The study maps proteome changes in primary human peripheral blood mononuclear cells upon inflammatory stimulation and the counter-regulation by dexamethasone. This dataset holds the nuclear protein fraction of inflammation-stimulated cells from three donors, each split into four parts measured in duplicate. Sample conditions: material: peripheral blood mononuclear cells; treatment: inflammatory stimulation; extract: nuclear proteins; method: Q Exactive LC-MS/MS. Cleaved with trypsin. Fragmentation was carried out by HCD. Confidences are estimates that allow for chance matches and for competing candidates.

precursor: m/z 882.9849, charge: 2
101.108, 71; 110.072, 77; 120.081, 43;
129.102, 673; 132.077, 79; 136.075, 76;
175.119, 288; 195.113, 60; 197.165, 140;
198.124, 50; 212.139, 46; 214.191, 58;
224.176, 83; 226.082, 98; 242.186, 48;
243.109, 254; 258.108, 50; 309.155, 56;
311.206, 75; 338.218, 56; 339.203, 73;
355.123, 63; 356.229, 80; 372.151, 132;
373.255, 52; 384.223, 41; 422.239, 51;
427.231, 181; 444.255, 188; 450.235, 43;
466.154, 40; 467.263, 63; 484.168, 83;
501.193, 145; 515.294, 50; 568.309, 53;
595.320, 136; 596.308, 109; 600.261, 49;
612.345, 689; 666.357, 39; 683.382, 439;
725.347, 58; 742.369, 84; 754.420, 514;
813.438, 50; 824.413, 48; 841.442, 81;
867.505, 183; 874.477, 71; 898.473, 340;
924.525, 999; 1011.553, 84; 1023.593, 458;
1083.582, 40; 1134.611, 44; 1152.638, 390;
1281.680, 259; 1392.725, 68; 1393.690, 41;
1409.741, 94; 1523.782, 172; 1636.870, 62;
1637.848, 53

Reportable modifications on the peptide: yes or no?
The answer is no.

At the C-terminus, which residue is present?
Arginine, written R.

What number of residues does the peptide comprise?
Length: 17 residues.

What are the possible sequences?
KINQEEVGLAAPAPTAR, probability 99%

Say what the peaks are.
| m/z | ion |
|---|---|
| 175.119 | y1+ |
| 444.255 | y4+ |
| 515.294 | y5+ |
| 612.345 | y6+ |
| 683.382 | y7+ |
| 754.420 | y8+ |
| 867.505 | y9+ |
| 924.525 | y10+ |
| 1023.593 | y11+ |
| 1152.638 | y12+ |
| 1281.680 | y13+ |
| 1409.741 | y14+ |
| 1523.782 | y15+ |
| 1636.870 | y16+ |
| 242.186 | b2+ |
| 356.229 | b3+ |
| 742.369 | b6+ |
| 841.442 | b7+ |
| 1011.553 | b9+ |
| 427.231 | y4-NH3+ |
| 666.357 | y7-NH3+ |
| 1392.725 | y14-NH3+ |
| 224.176 | b2-H2O+ |
| 338.218 | b3-H2O+ |
| 339.203 | b3-NH3+ |
| 467.263 | b4-NH3+ |
| 595.320 | b5-H2O+ |
| 596.308 | b5-NH3+ |
| 725.347 | b6-NH3+ |
| 824.413 | b7-NH3+ |
| 568.309 | b11-H2O++ |
| 101.108 | a1+ |
| 214.191 | a2+ |
| 874.477 | precursor-NH3++ |
| 243.109 | int(NQ) |
| 258.108 | int(QE) |
| 372.151 | int(NQE) |
| 501.193 | int(NQEE) |